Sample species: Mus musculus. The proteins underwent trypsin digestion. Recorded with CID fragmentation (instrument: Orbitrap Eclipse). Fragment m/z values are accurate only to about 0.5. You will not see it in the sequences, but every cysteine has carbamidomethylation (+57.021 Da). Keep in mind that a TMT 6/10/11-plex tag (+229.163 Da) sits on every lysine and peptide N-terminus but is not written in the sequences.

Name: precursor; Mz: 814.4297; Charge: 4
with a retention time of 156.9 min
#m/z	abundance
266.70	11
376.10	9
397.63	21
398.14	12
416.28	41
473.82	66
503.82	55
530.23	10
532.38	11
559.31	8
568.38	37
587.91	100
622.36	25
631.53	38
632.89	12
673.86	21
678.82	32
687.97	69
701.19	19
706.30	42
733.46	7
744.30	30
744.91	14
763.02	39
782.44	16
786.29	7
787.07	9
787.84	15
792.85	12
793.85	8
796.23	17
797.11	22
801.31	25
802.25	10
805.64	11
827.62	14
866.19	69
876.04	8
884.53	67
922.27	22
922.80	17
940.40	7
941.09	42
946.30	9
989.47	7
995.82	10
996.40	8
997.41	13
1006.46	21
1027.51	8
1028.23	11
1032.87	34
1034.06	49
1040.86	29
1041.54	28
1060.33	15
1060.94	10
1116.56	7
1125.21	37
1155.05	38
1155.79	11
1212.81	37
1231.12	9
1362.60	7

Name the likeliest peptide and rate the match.
KEDDLDSLINEIFEEPDFDRK - confident

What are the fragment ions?
- 266.70: y2^2
- 376.10: y1
- 416.28: b3^2
- 473.82: b4^2
- 503.82: y6^2
- 530.23: b5^2
- 532.38: y2
- 568.38: y7^2
- 587.91: b6^2
- 631.53: b7^2
- 632.89: y8^2
- 687.97: b8^2
- 706.30: y9^2
- 744.30: b9^2
- 763.02: y10^2
- 801.31: b10^2
- 827.62: y11^2
- 866.19: b11^2
- 884.53: y12^2
- 922.80: b12^2
- 941.09: y13^2
- 989.47: y6-NH3
- 996.40: b13^2
- 997.41: y14^2
- 1006.46: y6
- 1040.86: y15^2
- 1060.94: b14^2
- 1125.21: b15^2
- 1155.05: y17^2
- 1212.81: y18^2
- 1231.12: b17^2
- 1362.60: b19^2

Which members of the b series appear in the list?
b3, b4, b5, b6, b7, b8, b9, b10, b11, b12, b13, b14, b15, b17 and b19.